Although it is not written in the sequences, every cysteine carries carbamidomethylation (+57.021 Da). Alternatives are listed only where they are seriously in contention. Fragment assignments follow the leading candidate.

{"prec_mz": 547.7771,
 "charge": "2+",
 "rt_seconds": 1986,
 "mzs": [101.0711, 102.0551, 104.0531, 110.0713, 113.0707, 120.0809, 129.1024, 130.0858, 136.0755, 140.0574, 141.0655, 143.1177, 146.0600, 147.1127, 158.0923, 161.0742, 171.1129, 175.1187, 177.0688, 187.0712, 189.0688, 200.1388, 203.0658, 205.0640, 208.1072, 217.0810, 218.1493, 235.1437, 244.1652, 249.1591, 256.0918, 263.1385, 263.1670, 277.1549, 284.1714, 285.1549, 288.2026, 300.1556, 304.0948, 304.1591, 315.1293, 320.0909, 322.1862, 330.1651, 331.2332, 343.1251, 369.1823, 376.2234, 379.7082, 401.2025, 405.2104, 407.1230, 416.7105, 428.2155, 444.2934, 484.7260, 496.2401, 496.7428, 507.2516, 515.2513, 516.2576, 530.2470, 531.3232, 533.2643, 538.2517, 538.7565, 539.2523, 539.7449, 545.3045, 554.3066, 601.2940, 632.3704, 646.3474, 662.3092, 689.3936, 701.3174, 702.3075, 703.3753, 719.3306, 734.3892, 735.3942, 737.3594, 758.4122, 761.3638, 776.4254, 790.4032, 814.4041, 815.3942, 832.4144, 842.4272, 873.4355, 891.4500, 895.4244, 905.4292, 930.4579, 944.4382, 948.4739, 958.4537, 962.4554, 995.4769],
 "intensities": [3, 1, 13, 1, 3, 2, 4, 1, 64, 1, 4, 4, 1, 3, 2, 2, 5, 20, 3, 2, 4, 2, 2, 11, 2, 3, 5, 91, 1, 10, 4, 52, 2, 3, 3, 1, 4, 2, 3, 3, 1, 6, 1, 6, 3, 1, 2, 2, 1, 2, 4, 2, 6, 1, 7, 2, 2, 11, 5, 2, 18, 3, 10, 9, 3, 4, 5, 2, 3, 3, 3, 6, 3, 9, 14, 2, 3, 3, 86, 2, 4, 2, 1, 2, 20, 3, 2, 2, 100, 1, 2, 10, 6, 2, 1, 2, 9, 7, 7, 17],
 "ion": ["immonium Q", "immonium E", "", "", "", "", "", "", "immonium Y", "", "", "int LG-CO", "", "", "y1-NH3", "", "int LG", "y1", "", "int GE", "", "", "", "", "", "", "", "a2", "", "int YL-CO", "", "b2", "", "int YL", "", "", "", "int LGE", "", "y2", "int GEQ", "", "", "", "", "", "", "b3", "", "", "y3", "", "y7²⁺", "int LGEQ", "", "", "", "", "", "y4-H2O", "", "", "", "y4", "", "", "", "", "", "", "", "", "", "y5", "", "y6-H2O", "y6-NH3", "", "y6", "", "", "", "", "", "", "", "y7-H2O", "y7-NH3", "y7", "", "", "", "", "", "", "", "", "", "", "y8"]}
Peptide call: VYLGEQTER
Confidence in the match: very high, 99%
Modifications: none
Elemental formula: C47H75N13O17
Monoisotopic mass: 1093.5404 Da
Intensity explained: 63%
Backbone bonds with an ion: 8 of 8
Organism: Marchantia polymorpha
Observed mass: 1093.540 Da
Stretches of unproven order: none
Further peaks fit a co-eluting peptide: M[+15.9949]GDSGTSGVLR (2+), giving b2 205.0640 | y2 288.2026 | b3 320.0909 | b4 407.1230 | y4 444.2934 | y5 531.3232 | y6 632.3704 | y7 689.3936 | y8 776.4254 | y9 891.4500 | y10 948.4739

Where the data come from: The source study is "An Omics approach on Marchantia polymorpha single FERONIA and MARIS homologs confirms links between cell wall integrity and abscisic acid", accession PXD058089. Sample from Marchantia polymorpha. Conditions of this sample: run type: fraction series; material: thallus with rhizoids; pooled conditions: Tak-1, Tak-2, Mpfer-1, Mpmri-1; extract: strong cation exchange fractionation; fraction: SCX fraction 6. The enzyme used for digestion was trypsin. The instrument in this experiment was Q Exactive Plus; ions were fragmented by HCD.